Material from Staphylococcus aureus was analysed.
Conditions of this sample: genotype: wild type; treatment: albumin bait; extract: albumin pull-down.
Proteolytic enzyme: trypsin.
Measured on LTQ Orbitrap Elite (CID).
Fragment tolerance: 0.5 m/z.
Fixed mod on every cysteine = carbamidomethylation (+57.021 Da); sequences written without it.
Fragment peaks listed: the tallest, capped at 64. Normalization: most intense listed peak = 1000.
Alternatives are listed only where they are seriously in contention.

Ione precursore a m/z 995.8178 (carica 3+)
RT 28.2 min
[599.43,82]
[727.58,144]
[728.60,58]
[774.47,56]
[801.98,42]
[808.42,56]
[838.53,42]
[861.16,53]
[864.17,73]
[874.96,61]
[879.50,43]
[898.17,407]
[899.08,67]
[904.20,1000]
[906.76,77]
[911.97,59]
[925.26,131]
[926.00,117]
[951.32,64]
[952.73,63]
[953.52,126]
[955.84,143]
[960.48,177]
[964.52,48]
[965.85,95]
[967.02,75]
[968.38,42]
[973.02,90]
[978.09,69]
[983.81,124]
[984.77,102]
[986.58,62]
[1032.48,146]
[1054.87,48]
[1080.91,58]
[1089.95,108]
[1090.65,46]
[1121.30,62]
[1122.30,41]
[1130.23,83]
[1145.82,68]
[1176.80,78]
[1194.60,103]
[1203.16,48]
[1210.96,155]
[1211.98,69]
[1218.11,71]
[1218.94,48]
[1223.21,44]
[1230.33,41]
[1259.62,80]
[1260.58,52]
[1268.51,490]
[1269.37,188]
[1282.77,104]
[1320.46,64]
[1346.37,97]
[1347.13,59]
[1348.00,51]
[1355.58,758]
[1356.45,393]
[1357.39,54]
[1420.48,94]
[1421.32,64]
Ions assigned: no ion series assigned
Possible identities: unidentified
Measured neutral mass: 2984.432 Da